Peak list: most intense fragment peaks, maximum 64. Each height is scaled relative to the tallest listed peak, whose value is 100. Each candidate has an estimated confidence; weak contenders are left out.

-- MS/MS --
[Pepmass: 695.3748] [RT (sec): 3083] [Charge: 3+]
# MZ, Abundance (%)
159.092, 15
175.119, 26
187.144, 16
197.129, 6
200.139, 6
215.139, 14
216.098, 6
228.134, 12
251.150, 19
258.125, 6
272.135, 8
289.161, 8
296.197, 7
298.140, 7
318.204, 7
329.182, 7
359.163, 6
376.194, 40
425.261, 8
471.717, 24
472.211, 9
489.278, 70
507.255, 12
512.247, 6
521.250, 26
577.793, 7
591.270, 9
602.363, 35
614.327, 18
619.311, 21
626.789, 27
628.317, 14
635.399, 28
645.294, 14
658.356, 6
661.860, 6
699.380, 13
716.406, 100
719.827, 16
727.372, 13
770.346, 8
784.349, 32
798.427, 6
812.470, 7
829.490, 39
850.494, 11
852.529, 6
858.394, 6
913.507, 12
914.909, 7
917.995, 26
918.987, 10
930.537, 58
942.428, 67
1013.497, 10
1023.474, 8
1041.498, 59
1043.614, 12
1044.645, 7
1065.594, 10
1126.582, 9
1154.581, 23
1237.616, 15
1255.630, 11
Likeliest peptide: SGSQERPAEVLTLNILSNR
Assignment confidence: near certain, 99%
Runners-up: none found
Theoretical neutral mass: 2083.1022 Da
Intensity explained: 70%
Organism: Frankia alni
Interpreted peaks: 175.12 y1, 289.16 y2, 376.19 y3, 489.28 y4, 602.36 y5, 716.41 y6, 829.49 y7, 930.54 y8, 1043.61 y9, 645.29 b6, 942.43 b9, 471.72 b9(2+), 1041.50 b10, 521.25 b10(2+), 1154.58 b11, 577.79 b11(2+), 1255.63 b12, 628.32 b12(2+), 798.43 b15(2+), 272.14 y2-NH3, 699.38 y6-NH3, 812.47 y7-NH3, 913.51 y8-NH3, 512.25 b10-H2O(2+), 1237.62 b12-H2O, 619.31 b12-H2O(2+), 1013.50 a10, 1126.58 a11, 187.14 LT-CO internal, 197.13 LT-H2O internal, 200.14 LN-CO internal, 215.14 LT internal, 216.10 SQ internal, 228.13 LN internal, 298.14 PAE internal, 329.18 TLN internal

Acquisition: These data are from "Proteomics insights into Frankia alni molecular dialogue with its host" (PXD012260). The sample under study is from Frankia alni ACN14a. Conditions of this sample: strain: ACN14a. The digest was prepared with trypsin. Tandem mass spectra were obtained on Q Exactive.